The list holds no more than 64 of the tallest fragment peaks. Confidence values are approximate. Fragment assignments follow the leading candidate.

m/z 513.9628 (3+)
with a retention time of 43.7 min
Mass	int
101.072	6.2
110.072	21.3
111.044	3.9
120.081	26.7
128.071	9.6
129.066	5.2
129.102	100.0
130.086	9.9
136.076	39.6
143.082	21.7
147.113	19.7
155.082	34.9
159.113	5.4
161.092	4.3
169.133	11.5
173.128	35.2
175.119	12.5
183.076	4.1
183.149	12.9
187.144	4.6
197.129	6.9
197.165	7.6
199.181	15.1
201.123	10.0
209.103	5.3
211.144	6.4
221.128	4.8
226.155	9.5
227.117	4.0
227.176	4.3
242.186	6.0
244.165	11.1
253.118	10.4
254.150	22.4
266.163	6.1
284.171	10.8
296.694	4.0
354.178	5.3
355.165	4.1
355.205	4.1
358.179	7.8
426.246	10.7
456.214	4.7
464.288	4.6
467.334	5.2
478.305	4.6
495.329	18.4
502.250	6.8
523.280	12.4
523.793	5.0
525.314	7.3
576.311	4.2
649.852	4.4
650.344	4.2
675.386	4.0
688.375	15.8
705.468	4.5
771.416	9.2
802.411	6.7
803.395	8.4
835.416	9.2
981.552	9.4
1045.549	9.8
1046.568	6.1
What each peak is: 110.07 = imm H, 129.10 = y1-H2O+, 130.09 = y1-NH3+, 136.08 = imm Y, 147.11 = y1+, 242.19 = b2+, 254.15 = int PGV, 266.16 = y2-H2O+, 284.17 = y2+, 296.69 = b6++, 355.21 = y3+, 358.18 = int PIM(ox), 426.25 = y4+, 464.29 = int PGVPI, 467.33 = a5+, 478.31 = b5-NH3+, 495.33 = b5+, 523.28 = y9++, 525.31 = y5+, 649.85 = y12++, 688.38 = y6+, 705.47 = b7+, 771.42 = y7-CH4SO+, 835.42 = y7+, 981.55 = y9-CH4SO+, 1045.55 = y9+
Top candidate: KIPGVPIM(ox)YVAAHK
Confidence: very strong
Mods: oxidation on M8
Precursor error: +1.5 ppm
Bonds covered: 10 of 13
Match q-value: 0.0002
From protein: rRNA-processing protein FCF1 homolog (Bka, Q9VL75)
Species: Drosophila melanogaster

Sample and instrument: The material is from Drosophila melanogaster. The peptides result from digestion with trypsin. Acquisition details: instrument Q Exactive, fragmentation HCD.